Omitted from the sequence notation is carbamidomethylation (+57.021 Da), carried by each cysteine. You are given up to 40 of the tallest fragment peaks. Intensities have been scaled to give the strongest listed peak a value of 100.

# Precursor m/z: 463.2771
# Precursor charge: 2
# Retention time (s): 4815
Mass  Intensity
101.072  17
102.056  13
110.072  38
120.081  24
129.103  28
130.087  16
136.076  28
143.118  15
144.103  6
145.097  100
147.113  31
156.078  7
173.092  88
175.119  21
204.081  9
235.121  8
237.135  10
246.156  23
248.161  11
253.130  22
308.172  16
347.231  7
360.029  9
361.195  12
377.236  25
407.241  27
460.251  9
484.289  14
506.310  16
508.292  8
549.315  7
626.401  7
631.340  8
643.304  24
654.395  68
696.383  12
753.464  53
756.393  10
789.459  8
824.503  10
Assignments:
147.113 y1 +K
248.161 y2 +T
347.231 y3 +V
484.289 y4 +H
654.395 y6 +GL
753.464 y7 +V
377.236 y7(2+)
824.503 y8 +A
173.092 b2 +TA
129.103 y1-H2O
130.087 y1-NH3
145.097 a2
237.135 HV internal
308.172 GLH internal
407.241 VGLH internal
110.072 imm H
Candidate: TAVGLHVTK [firm]
Chemical formula: C41H72N12O12; Monoisotopic mass: 924.5393 Da; Precursor mass error: +0.4 ppm; Backbone bonds with an ion: 7 of 8; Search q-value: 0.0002; Source protein: Spliceosome associated factor 3, U4/U6 recycling protein (SART3, A0A8V0ZQW6); Termini: one end was not made by the enzyme; Residues the ladder does not order: G4-L5

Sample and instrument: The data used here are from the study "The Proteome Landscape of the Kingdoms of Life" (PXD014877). The sample: organism: Gallus gallus; fraction: high-pH fraction 7. Peptides were generated by digestion with trypsin. Data were collected with HCD fragmentation on Q Exactive.